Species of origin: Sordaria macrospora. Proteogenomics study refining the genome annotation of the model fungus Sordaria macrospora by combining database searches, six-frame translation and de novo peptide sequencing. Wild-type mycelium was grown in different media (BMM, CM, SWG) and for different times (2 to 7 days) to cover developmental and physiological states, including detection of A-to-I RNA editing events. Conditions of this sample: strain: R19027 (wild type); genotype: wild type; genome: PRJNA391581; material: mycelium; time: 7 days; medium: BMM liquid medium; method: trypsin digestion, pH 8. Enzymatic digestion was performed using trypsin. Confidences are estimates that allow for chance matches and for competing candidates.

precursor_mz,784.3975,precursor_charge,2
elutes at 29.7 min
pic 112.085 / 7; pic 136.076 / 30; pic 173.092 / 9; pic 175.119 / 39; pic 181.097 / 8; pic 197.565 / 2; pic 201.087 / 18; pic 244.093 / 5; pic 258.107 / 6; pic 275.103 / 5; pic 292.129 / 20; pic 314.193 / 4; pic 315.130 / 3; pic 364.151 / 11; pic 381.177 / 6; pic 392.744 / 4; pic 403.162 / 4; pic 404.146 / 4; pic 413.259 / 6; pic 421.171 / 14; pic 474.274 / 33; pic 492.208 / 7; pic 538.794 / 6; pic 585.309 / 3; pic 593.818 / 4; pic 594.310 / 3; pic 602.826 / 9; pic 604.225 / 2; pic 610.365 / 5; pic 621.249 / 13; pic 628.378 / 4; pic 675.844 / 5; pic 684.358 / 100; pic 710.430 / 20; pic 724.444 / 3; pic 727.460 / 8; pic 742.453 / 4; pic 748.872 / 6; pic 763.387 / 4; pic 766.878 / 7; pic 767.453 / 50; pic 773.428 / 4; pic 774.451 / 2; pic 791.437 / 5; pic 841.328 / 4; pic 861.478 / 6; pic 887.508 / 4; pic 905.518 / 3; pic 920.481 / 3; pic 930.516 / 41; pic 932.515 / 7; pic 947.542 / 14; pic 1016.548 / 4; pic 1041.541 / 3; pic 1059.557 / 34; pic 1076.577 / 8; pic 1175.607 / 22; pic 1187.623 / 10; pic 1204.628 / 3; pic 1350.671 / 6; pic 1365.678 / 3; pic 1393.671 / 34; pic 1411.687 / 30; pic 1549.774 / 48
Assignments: 175.119: y1 +R, 727.460: y6, 392.744: y7++ +G, 947.542: y8 +Y, 474.274: y8++, 1076.577: y9 +E, 538.794: y9++, 1204.628: y10 +Q, 602.826: y10++, 684.358: y11++ +Y, 748.872: y12++ +E, 201.087: b2 +AE, 364.151: b3 +Y, 492.208: b4 +Q, 621.249: b5 +E, 841.328: b7 +YG, 1393.671: b12, 314.193: y2-NH3, 413.259: y3-NH3, 710.430: y6-NH3, 767.453: y7-NH3, 930.516: y8-NH3, 1059.557: y9-NH3, 1187.623: y10-NH3, 593.818: y10-H2O++, 594.310: y10-NH3++, 1350.671: y11-NH3, 675.844: y11-NH3++, 604.225: b5-NH3, 173.092: a2, 1365.678: a12, 258.107: internal QE, 292.129: internal YQ, 403.162: internal EYQ-H2O, 421.171: internal EYQ, 112.085: imm(R-NH3), 136.076: imm(Y)
Top hit: AEYQEYGPSIVRR, confident
Mods: none
Molecular formula: C69H106N20O22
Calculated mass: 1566.7791 Da
Precursor mass error: +0.9 ppm
Intensity explained: 74%
Bond coverage: 8 of 12
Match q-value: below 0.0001
Source protein: Actin-related protein 3 (SMACR_02441, A0A8S8ZND9)
Location: 417-429
Organism: Sordaria macrospora
Order not shown by the fragments: P8-R12